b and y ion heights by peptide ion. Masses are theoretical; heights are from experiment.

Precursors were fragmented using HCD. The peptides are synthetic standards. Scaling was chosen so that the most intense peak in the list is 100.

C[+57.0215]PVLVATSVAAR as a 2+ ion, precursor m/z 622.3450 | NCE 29
175.1190	12	y1
258.0907	13	b2
357.1591	85	b3
416.2616	3	y4
470.2432	36	b4
503.2936	14	y5
542.3297	12	y11^2
569.3116	15	b5
604.3413	32	y6
675.3784	82	y7
774.4468	100	y8
887.5309	69	y9
986.5993	28	y10
998.5339	5	b10

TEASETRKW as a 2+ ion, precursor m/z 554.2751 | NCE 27
205.0972	6	y1
231.0975	69	b2
302.1347	18	b3
333.1921	3	y2
389.1667	3	b4
403.7114	6	y6^2
439.2299	53	y7^2
452.2302	4	b8^2
489.2932	3	y3
503.7513	16	y8^2
590.3409	17	y4
719.3835	13	y5
775.3581	3	b7
806.4155	42	y6
877.4526	100	y7
903.4531	8	b8
1006.4952	3	y8

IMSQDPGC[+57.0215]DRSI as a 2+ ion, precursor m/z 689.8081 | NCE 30
219.1339	1	y2
245.1318	12	b2
332.1638	3	b3
375.2350	4	y3
402.6871	7	y7^2
460.2005	2	y8^2
490.2620	2	y4
524.2299	1	y9^2
567.7458	1	y10^2
575.2494	3	b5
624.2608	1	b11^2
633.2661	1	y11^2
650.2927	2	y5
672.3021	2	b6
707.3141	5	y6
804.3669	100	y7
919.3938	12	y8
1047.4524	4	y9
1134.4844	26	y10
1265.5249	4	y11

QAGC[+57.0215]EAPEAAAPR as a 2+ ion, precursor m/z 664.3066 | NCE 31
175.1190	4	y1
200.1030	16	b2
257.1244	14	b3
272.1717	14	y2
343.2088	11	y3
356.1928	7	y7^2
414.2459	8	y4
417.1551	5	b4
485.2831	10	y5
536.2480	2	y10^2
546.1977	3	b5
614.3256	5	y6
617.2348	4	b6
711.3784	100	y7
782.4155	31	y8
911.4581	23	y9
1071.4888	5	y10
1128.5103	25	y11
1199.5474	5	y12

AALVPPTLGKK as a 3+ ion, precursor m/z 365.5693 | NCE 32
143.0815	37	b2
147.1128	21	y1
256.1656	27	b3
275.2078	5	y2
322.2105	23	y6^2
332.2292	17	y3
355.2340	5	b4
370.7369	100	y7^2
445.3133	18	y4
452.2867	2	b5
546.3610	18	y5
643.4138	83	y6
740.4665	67	y7
839.5349	1	y8

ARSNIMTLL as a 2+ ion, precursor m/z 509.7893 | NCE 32
132.1019	28	y1
228.1455	2	b2
245.1860	28	y2
271.6559	1	b5^2
337.1761	3	b6^2
346.2336	2	y3
387.7000	13	b7^2
429.2205	15	b4
542.3045	54	b5
673.3450	46	b6
774.3927	100	b7
791.4332	2	y7
887.4767	31	b8